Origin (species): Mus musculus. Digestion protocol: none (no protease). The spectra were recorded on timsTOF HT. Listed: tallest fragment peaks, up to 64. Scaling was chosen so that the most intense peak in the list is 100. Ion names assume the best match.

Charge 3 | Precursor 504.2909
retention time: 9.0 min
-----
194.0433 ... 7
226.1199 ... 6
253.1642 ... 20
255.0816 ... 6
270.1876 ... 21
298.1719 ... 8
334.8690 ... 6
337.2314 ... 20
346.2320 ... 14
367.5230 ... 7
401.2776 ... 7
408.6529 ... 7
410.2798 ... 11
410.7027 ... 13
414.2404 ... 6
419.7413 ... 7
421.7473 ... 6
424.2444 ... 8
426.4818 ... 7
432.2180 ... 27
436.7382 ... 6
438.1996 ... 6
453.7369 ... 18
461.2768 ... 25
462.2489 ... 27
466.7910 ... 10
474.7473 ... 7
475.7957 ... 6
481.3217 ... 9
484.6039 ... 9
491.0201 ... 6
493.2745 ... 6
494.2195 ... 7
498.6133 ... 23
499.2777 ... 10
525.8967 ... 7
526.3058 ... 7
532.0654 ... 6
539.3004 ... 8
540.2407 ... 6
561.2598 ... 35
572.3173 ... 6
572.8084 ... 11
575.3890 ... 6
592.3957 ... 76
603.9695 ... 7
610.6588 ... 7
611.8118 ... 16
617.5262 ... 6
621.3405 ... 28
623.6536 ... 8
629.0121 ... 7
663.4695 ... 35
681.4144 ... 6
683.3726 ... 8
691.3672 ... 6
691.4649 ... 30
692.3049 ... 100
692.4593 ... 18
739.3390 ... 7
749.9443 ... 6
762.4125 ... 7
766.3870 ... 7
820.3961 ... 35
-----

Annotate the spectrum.
  432.2180 y3 +QRE
  561.2598 y4 +E
  692.3049 y5 +M
  820.3961 y6 +K
  410.7027 y6^2
  572.8084 y9^2 +PKV
  621.3405 y10^2 +P
  270.1876 b2 +LR
  592.3957 b5 +PPK
  691.4649 b6 +V
  346.2320 b6^2
  410.2798 b7^2 +K
  475.7957 b8^2 +M
  253.1642 b2-NH3
  337.2314 b6-H2O^2
  401.2776 b7-H2O^2
  466.7910 b8-H2O^2
  498.6133 p-NH3^3

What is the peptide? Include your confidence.
1) LRPPKVKMEQRE (confidence 99%)

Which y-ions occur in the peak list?
y3, y4, y5, y6, y9 and y10.

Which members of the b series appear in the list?
b2, b5, b6, b7 and b8.

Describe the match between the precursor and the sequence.
That is an error of +3.9 ppm, since the calculated m/z is 504.2889.